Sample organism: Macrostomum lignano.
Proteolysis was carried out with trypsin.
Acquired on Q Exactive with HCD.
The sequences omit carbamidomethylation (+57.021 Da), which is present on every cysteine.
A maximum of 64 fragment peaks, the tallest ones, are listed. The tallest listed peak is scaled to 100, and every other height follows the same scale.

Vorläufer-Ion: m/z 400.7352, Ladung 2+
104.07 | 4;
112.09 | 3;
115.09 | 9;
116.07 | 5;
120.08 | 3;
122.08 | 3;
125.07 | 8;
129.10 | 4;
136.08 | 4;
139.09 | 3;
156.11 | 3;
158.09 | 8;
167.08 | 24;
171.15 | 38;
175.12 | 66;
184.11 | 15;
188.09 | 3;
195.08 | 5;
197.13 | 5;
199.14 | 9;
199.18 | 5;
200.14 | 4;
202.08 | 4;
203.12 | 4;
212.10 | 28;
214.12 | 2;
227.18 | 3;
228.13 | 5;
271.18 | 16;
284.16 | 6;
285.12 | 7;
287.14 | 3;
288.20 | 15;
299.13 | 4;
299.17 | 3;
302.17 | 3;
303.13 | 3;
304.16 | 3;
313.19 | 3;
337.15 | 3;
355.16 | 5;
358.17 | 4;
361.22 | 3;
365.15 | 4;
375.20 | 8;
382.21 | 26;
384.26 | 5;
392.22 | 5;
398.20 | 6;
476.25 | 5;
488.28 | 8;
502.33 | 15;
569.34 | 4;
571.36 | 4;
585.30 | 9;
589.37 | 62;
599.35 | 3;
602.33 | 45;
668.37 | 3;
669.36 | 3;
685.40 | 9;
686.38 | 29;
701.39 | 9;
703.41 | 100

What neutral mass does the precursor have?
The value is 799.456 Da, the product of (m/z − 1.00728) and 2.

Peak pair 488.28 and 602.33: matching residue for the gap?
Gap of 114.05 observed, consistent with residue mass 114.04 for asparagine (N).

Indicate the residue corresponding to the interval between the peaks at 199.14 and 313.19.
Spacing 114.05 -> asparagine (N), residue mass 114.04.

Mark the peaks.
imm R-NH3	112.09
y(1)-NH3	158.09
a(2)	171.15
y(1)	175.12
b(2)	199.14
y(2)-NH3	287.14
NLA internal	299.17
y(2)	304.16
b(3)	313.19
y(3)-NH3	358.17
y(3)	375.20
prec-NH3++	392.22
y(4)	488.28
y(5)-NH3	585.30
y(5)	602.33
y(6)	701.39

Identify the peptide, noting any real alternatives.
{"VVNLAER": "99%"}

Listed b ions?
b2 and b3.

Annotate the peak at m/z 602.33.
Identity of m/z 602.33: y(5) - the last 5 residues (NLAER), charge 1+.

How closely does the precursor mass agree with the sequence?
Against the calculated m/z of 400.7349, the error is +0.8 ppm.

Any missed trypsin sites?
No site was missed.